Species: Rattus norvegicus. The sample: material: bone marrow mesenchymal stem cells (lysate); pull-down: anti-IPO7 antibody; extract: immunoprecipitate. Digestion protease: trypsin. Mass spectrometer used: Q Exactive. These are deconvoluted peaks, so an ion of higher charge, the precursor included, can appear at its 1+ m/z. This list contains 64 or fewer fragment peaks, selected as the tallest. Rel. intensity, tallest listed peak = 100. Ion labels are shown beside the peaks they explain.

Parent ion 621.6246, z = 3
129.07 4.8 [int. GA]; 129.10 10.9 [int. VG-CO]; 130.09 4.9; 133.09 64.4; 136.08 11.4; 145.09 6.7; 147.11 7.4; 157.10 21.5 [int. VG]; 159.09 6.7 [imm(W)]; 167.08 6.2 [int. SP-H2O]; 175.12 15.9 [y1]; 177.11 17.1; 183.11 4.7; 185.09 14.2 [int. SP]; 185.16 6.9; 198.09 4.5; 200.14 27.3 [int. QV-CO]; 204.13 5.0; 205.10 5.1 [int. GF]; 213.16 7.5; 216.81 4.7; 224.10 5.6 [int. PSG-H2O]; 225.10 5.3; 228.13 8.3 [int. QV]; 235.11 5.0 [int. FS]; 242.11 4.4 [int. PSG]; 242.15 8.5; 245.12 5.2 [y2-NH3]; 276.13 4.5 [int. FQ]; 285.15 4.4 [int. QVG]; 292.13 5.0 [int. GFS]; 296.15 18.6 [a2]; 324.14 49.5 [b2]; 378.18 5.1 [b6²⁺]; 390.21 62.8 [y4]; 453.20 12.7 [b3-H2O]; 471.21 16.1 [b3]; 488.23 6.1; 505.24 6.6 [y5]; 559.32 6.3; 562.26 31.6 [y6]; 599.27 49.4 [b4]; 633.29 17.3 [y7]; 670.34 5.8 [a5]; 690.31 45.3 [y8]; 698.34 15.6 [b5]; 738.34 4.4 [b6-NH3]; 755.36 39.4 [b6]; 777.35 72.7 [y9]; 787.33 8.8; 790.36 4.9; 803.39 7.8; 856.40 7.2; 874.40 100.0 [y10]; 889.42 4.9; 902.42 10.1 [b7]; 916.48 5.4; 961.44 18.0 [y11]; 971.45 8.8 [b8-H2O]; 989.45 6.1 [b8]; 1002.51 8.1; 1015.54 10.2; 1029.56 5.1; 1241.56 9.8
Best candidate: HWFQVGFSPSGAGDGASR, very strong
PTMs: none; Molecular formula: C83H115N25O25; Calculated mass: 1861.8496 Da; Explained intensity: 76%; Backbone bonds with an ion: 14 of 17; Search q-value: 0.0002; From protein: Protein-lysine 6-oxidase (Lox, P16636); Observed mass: 1861.852 Da; Order not fixed by the main ion series: H1-W2, G15-S17